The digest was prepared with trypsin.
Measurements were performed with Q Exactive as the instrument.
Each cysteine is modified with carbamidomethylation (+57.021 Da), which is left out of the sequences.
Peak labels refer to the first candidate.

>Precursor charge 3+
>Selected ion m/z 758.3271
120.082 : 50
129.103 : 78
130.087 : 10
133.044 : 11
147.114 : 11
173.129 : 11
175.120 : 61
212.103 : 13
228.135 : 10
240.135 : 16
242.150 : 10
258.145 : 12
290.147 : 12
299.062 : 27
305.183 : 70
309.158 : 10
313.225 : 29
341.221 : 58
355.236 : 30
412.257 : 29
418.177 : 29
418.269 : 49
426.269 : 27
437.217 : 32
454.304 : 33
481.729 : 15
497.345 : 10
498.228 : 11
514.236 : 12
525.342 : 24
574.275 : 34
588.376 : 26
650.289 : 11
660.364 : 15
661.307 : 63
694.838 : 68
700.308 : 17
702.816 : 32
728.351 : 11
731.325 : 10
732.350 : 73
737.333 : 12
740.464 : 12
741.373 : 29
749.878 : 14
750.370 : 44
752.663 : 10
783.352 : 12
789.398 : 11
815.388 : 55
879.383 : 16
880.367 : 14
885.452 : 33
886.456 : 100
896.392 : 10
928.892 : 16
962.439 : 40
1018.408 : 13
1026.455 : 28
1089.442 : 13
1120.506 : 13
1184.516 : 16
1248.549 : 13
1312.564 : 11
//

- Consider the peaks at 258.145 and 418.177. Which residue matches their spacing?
  Taking the difference yields 160.032, in agreement with cysteine (C) with carbamidomethylation, residue mass 160.031.

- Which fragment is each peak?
  175.12: y1 | 290.15: y2 | 437.22: y3 | 574.28: y4 | 661.31: y5 | 732.35: y6 | 879.38: y7 | 1026.46: y8 | 1184.52: y10 | 1312.56: y12 | 258.15: b2 | 418.18: b3 | 700.31: b6 | 1018.41: b9 | 1089.44: b10 | 240.14: b2-H2O | 783.35: b7-H2O | 120.08: imm F | 133.04: imm C(cam)

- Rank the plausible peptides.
  KECPNATCGAGTFM[Oxidation]ASHFDR - 99%

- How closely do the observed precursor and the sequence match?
  Theoretical m/z = 758.3226, thus error = +5.9 ppm.

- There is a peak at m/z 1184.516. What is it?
  Peak m/z 1184.516 -> y10: the last 10 residues (GTFMASHFDR), charge 1+.

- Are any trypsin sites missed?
  1 left uncut: after K1.